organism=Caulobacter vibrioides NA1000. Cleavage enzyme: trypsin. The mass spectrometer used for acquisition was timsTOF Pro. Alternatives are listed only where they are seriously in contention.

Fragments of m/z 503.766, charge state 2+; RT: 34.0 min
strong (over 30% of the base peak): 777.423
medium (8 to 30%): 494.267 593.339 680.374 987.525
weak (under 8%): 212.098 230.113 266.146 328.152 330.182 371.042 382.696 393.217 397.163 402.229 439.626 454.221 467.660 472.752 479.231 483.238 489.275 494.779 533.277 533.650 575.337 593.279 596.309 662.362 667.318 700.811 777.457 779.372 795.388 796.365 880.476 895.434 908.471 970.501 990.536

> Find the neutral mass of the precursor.
With 1.00728 as the proton mass, (m/z − 1.00728) × 2 = 1005.517 Da.

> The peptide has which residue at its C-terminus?
Arginine [R].

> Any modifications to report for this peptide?
None.

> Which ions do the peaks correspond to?
393.217 y3 +FAR, 494.267 y4 +T, 593.339 y5 +V, 680.374 y6 +S, 777.423 y7 +P, 230.113 b2 +QT, 575.337 y5-18, 662.362 y6-18, 596.309 b6-18

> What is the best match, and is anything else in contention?
QTPSVTFAR
Confidence in the match: confident, 99%

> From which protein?
Vitamin B12 receptor (CCNA_01826, A0A0H3C7I0), residues 84 to 92.

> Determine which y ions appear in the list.
y3, y4, y5, y6 and y7.